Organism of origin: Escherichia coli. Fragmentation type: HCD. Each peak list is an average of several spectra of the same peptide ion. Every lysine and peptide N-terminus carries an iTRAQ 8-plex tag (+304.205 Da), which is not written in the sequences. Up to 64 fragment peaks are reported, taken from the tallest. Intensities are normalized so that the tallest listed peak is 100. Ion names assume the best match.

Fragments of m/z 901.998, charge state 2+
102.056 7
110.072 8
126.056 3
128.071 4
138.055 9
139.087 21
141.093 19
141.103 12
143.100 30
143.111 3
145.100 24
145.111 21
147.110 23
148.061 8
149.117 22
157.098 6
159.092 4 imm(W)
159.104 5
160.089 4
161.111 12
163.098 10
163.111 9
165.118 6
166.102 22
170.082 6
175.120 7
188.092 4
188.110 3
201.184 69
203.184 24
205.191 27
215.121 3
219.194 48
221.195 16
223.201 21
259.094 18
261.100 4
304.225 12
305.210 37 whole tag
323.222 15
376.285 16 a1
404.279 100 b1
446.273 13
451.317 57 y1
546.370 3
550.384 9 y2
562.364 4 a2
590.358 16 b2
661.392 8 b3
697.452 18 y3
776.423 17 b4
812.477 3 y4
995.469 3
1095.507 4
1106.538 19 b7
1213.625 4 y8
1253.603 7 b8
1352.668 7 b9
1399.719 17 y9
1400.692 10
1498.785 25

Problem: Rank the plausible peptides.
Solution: VWADNTDFVK
Posterior probability: 0.99